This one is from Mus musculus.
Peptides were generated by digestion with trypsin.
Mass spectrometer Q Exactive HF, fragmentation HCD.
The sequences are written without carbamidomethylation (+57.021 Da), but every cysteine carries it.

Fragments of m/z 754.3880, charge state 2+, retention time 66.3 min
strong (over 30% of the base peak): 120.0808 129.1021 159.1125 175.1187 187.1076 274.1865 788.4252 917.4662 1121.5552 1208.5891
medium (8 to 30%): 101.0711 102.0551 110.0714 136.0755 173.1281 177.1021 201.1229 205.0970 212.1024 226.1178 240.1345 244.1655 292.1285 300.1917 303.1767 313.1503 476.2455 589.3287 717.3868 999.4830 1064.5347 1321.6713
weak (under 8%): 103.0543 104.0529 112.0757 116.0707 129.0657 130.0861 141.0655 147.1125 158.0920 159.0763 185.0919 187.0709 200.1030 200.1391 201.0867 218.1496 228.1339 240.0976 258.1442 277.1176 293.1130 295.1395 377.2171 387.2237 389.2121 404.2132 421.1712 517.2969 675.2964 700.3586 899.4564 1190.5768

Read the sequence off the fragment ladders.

Taking the precursor at m/z 754.3880 with its charge of 2+, we get a neutral mass of 1506.761 Da.

Reading the y ions from the C-terminus, with water plus a proton (19.018) as the start:
y1 175.1187: +156.1009 = R
y2 274.1865: +99.0678 = V
y3 389.2121: +115.0256 = D
y4 476.2455: +87.0334 = S
y5 589.3287: +113.0832 = L/I
y6 717.3868: +128.0581 = Q
y7 788.4252: +71.0384 = A
y8 917.4662: +129.0410 = E
y9 1064.5347: +147.0685 = F
y10 1121.5552: +57.0205 = G
y11 1208.5891: +87.0339 = S
y12 1321.6713: +113.0822 = L/I
Beyond the last y ion, up to the whole peptide (MH+): 186.10 = maybe W, or S + V; order not shown

The b ions, taken from the N-terminus, build up from a proton (1.007):
b2 187.1076: +186.1003 = maybe S + V; order not shown
b3 300.1917: +113.0841 = L/I
b4 387.2237: +87.0320 = S

Reading, N- to C-terminus: (186.1003 Da)LSGFEAQLSDVR (unresolved stretches are given as masses). L stands for leucine or isoleucine, which have the same mass.

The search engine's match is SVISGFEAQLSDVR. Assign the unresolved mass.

SV weighs 186.100, for the gap of 186.1003.
Peptide mass: 1506.768 Da (calculated).

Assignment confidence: 0.99
Assigned peaks: 101.07 -> immonium Q; 102.06 -> immonium E; 120.08 -> immonium F; 158.09 -> y1-NH3; 159.11 -> a2; 173.13 -> internal IS-CO; 175.12 -> y1; 177.10 -> internal GF-CO; 187.11 -> b2; 200.10 -> internal AQ; 201.09 -> internal EA; 201.12 -> internal IS; 205.10 -> internal GF; 240.13 -> internal ISG-H2O; 258.14 -> internal ISG; 274.19 -> y2; 277.12 -> internal FE; 292.13 -> internal SGF; 300.19 -> b3; 387.22 -> b4; 389.21 -> y3; 421.17 -> internal SGFE; 476.25 -> y4; 589.33 -> y5; 700.36 -> y6-NH3; 717.39 -> y6; 788.43 -> y7; 899.46 -> y8-H2O; 917.47 -> y8; 1064.53 -> y9; 1121.56 -> y10; 1190.58 -> y11-H2O; 1208.59 -> y11; 1321.67 -> y12